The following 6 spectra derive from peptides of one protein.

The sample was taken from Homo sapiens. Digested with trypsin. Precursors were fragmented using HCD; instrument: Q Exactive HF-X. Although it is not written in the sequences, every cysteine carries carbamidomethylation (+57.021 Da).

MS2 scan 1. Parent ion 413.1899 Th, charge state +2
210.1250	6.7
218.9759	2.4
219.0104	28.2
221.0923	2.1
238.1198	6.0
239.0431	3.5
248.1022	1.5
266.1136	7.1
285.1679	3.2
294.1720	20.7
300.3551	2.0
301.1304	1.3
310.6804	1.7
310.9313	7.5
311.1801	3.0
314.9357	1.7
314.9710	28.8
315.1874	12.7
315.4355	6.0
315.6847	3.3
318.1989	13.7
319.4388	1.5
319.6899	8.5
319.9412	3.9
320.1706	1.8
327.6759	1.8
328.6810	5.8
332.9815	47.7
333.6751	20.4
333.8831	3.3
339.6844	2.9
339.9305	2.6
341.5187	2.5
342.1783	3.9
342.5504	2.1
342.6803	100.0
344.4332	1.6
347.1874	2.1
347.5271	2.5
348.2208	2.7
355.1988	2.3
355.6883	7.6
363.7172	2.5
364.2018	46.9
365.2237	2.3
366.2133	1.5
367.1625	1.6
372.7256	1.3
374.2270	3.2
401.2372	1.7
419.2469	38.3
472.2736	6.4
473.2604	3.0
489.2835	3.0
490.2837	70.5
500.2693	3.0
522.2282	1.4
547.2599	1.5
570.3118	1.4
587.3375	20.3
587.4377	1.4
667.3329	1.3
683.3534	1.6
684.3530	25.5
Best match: AS(+79.97)PATHR(+6.02)
Estimated probability: 99%
Identified fragments: y_2 318.20, y_3 419.25, y_4 490.28, y_5 587.34, y_5++ 294.17, b_2 239.04, y_3-H2O 401.24, y_4-H2O 472.27, y_4-NH3 473.26, y_5-NH3 570.31, y_5-H2O++ 285.17, y_6-H3PO4++ 328.68, b_3-H3PO4 238.12, b_6-H3PO4 547.26, precursor-H3PO4++ 364.20

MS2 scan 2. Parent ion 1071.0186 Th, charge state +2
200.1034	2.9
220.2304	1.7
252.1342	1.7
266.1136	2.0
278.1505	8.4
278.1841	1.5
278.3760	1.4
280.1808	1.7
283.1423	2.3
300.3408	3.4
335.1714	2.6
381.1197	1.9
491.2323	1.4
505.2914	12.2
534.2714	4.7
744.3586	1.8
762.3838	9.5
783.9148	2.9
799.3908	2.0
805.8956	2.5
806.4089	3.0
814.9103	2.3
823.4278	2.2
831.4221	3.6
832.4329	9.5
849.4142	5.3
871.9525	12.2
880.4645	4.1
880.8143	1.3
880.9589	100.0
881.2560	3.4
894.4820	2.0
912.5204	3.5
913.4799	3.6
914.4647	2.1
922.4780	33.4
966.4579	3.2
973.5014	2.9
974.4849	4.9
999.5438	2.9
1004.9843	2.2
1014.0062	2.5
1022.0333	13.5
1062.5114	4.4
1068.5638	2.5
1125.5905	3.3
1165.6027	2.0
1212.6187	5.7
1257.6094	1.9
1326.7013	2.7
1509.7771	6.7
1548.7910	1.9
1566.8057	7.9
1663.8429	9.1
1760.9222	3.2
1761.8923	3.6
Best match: AQT(+79.97)PPGPSLSGSK(+4.03)SPCPQEK(+4.03)
Estimated probability: 99%
Identified fragments: y_2 280.18, y_4 505.29, y_6 762.38, y_7 849.41, y_9 1068.56, y_10 1125.59, y_11 1212.62, y_14 1509.78, y_15 1566.81, y_15++ 783.91, y_16 1663.84, y_16++ 832.43, y_17 1760.92, y_17++ 880.96, b_2 200.10, b_3 381.12, y_6-H2O 744.36, y_15-H2O 1548.79, y_16-H2O++ 823.43, y_17-H2O++ 871.95, y_18-H3PO4++ 922.48, b_3-H3PO4 283.14, b_6-H3PO4 534.27, b_9-H3PO4 831.42, precursor-H3PO4++ 1022.03, precursor-NH3++ 1062.51, int. PPG 252.13

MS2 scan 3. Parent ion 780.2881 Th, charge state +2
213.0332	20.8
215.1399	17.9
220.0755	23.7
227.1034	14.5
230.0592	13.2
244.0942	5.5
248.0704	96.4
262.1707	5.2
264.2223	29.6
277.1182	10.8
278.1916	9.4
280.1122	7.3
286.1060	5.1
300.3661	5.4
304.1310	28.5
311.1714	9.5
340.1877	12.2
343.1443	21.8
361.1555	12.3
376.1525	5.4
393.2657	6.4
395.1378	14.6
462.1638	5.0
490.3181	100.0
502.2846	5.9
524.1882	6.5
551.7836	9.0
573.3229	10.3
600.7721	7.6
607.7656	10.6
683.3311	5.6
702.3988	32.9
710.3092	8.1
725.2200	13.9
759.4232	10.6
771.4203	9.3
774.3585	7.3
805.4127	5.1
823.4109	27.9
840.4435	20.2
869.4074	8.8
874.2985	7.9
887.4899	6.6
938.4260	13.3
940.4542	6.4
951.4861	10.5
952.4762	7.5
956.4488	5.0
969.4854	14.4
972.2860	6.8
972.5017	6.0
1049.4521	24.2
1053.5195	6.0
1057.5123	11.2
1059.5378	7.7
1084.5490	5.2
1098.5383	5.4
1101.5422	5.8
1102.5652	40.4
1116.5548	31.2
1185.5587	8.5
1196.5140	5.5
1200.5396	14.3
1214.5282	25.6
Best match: SCFES(+79.97)S(+79.97)PDPELK(+4.03)
Estimated probability: 99%
Identified fragments: y_2 264.22, y_3 393.27, y_4 490.32, y_6 702.40, b_2 248.07, b_3 395.14, y_7-H3PO4 771.42, y_8-H3PO4 938.43, y_10-H3PO4 1214.53, y_10-H3PO4++ 607.77, b_2-H2O 230.06, b_8-H3PO4 972.29, a_2 220.08, int. PE 227.10, int. FE 277.12, int. PEL 340.19

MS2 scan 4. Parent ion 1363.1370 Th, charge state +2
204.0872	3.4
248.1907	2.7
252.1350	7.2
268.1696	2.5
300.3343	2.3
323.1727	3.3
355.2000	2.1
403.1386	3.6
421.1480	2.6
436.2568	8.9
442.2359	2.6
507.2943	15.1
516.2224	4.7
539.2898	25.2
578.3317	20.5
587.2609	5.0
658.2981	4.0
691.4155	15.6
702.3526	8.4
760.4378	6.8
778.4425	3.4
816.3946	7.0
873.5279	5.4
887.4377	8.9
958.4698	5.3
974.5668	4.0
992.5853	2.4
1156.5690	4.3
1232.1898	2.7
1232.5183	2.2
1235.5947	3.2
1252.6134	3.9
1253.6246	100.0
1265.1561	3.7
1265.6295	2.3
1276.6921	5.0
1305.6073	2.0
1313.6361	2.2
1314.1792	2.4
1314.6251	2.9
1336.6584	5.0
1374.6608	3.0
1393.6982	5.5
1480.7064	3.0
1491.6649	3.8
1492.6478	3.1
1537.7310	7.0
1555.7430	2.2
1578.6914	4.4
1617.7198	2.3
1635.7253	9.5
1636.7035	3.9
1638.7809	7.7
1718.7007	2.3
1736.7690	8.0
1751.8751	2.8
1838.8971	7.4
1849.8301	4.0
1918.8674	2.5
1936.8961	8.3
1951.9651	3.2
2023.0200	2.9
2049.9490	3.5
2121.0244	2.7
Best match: T(+79.97)PAALAALSLTGSGT(+79.97)PPTAANYPSSSR(+6.02)
Estimated probability: 99%
Identified fragments: y_2 268.17, y_3 355.20, y_4 442.24, y_5 539.29, y_6 702.35, y_7 816.39, y_8 887.44, y_9 958.47, y_11 1156.57, y_12 1253.62, y_14 1491.66, y_15 1578.69, y_16 1635.73, y_17 1736.77, y_18 1849.83, y_19 1936.90, y_20 2049.95, y_21 2121.02, b_4 421.15, y_12-H2O 1235.59, y_13-H3PO4 1336.66, y_14-H3PO4 1393.70, y_15-H3PO4 1480.71, y_16-H3PO4 1537.73, y_16-H2O 1617.72, y_17-H3PO4 1638.78, y_18-H3PO4 1751.88, y_19-H3PO4 1838.90, y_19-H2O 1918.87, y_20-H3PO4 1951.97, y_21-H3PO4 2023.02, b_3-H3PO4 252.14, b_4-H3PO4 323.17, b_4-H2O 403.14, b_5-H3PO4 436.26, b_5-H2O 516.22, b_6-H3PO4 507.29, b_6-H2O 587.26, b_7-H3PO4 578.33, b_7-H2O 658.30, b_8-H3PO4 691.42, b_9-H3PO4 778.44, b_11-H3PO4 992.59, b_15-H3PO4 1374.66

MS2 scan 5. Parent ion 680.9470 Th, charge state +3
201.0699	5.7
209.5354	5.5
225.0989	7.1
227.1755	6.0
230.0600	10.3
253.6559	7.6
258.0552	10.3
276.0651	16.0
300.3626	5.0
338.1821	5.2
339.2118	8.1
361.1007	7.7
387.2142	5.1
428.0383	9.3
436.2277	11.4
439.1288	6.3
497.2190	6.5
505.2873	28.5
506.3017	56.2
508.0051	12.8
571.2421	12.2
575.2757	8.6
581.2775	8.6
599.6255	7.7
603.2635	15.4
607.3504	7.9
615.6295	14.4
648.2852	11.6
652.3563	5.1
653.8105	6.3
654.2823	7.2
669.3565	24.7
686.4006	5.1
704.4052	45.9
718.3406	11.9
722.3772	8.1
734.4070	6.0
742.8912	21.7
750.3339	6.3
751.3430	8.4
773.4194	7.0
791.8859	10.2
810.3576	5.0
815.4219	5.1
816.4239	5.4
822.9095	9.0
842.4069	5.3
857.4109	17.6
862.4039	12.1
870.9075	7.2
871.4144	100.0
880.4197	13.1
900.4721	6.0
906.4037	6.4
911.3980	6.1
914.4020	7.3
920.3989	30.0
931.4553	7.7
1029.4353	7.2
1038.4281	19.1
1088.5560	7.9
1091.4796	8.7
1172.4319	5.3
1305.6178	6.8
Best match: MS(+79.97)CFSR(+6.02)PSMS(+79.97)PTPLDR(+6.02)
Estimated probability: 95%
Identified fragments: y_4 506.30, y_4++ 253.66, y_5 607.35, y_6 704.41, y_7 871.41, y_12++ 718.34, y_13++ 791.89, y_6-H2O 686.40, y_7-H3PO4 773.42, y_7-H3PO4++ 387.21, y_10-H3PO4 1088.56, y_12-H3PO4++ 669.36, y_13-H3PO4++ 742.89, y_14-H3PO4++ 822.91, y_15-H3PO4++ 906.40, b_2-H3PO4 201.07, b_3-H3PO4 361.10, precursor-H3PO4+++ 648.29

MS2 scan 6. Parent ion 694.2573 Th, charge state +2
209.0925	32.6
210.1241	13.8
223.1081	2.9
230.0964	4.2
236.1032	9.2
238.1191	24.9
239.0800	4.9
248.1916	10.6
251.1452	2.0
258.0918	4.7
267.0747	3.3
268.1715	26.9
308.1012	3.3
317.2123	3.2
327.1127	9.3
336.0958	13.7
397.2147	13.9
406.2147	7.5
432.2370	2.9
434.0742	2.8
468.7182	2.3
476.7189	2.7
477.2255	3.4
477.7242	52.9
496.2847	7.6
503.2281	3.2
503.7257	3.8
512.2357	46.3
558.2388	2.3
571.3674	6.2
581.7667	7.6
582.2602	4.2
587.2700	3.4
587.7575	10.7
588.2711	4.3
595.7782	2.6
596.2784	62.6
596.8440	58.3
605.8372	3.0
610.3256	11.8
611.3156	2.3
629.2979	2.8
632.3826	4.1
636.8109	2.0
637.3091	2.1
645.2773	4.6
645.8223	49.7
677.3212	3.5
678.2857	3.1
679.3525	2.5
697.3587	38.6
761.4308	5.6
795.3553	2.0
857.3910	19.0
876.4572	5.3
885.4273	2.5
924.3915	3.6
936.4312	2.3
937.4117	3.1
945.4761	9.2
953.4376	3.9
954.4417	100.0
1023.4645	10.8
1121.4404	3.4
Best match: S(+79.97)VS(+79.97)PCSNVESR(+6.02)
Estimated probability: 99%
Identified fragments: y_2 268.17, y_3 397.21, y_4 496.28, y_5 610.33, y_6 697.36, y_7 857.39, y_8 954.44, y_8++ 477.72, y_9 1121.44, b_2 267.07, b_3 434.07, y_2-NH3 251.15, y_6-H2O 679.35, y_8-H2O 936.43, y_8-NH3 937.41, y_8-H2O++ 468.72, y_9-H3PO4 1023.46, y_9-H3PO4++ 512.24, b_3-H3PO4 336.10, a_2 239.08, int. PC-CO 230.10, int. PC 258.09, int. PCSNV 558.24

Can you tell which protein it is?
Serine/arginine repetitive matrix protein 2 (SRRM2, Q9UQ35).